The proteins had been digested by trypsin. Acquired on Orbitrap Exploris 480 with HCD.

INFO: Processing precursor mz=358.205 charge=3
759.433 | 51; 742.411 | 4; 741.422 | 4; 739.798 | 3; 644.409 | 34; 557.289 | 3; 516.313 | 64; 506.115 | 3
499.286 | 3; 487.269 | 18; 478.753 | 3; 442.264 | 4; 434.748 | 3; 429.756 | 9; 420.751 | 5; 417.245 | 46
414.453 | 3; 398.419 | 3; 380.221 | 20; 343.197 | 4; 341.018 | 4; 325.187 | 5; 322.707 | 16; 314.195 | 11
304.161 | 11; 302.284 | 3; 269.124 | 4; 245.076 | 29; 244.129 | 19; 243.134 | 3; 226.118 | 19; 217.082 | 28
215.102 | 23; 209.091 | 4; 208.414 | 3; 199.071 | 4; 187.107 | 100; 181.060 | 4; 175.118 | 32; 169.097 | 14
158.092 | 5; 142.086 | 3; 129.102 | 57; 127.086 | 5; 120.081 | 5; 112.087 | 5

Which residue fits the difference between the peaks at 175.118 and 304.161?
The two peaks differ by 129.043; this matches glutamate (E), residue mass 129.043.

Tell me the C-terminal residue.
Arginine (R).

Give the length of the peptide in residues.
Residues: 9.

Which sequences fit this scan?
{"VN(+0.98)VDKVLER": "99%"}

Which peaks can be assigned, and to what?
a2 = 187.107 | y4 = 516.313 | y6 = 759.433 | y3 = 417.245 | y5 = 644.409 | y1 = 175.118 | b2 = 215.102 | y6^2 = 380.221 | internal-DK = 244.129 | y8^2 = 487.269 | y5^2 = 322.707 | y2 = 304.161 | y5-17^2 = 314.195 | y7^2 = 429.756 | immonium R-17 = 112.087 | y7-18^2 = 420.751 | y1-17 = 158.092 | internal-VDK = 343.197 | y6-17 = 742.411 | y6-18 = 741.422 | internal-VDKV = 442.264 | y4-17 = 499.286 | b5 = 557.289 | y8-17^2 = 478.753 | internal-LE = 243.134

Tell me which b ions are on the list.
b2 and b5.

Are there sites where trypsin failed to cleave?
It contains 1, located after K5.